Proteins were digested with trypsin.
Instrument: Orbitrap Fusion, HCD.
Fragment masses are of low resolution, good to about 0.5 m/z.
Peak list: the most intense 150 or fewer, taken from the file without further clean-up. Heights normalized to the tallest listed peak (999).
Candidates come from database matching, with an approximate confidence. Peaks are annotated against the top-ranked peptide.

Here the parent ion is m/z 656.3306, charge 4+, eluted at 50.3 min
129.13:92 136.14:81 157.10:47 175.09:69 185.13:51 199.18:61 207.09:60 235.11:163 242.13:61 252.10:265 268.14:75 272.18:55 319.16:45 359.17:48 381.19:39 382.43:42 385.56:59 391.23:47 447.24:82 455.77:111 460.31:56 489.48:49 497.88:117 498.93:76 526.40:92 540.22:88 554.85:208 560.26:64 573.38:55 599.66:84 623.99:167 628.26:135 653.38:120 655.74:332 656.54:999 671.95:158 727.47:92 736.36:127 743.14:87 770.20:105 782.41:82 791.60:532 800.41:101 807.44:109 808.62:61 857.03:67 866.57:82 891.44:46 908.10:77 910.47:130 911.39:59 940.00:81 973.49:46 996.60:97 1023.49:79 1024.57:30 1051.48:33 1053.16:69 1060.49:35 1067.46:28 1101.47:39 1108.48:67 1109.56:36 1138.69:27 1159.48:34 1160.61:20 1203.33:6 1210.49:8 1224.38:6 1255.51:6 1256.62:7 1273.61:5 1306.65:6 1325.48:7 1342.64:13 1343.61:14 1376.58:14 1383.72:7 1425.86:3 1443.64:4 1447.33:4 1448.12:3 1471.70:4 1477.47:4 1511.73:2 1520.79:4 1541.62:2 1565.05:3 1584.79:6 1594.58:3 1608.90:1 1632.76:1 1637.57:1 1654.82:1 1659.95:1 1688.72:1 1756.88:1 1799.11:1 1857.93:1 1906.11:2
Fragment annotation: nothing assigned
ID: no reliable match
Neutral mass: 2621.293 Da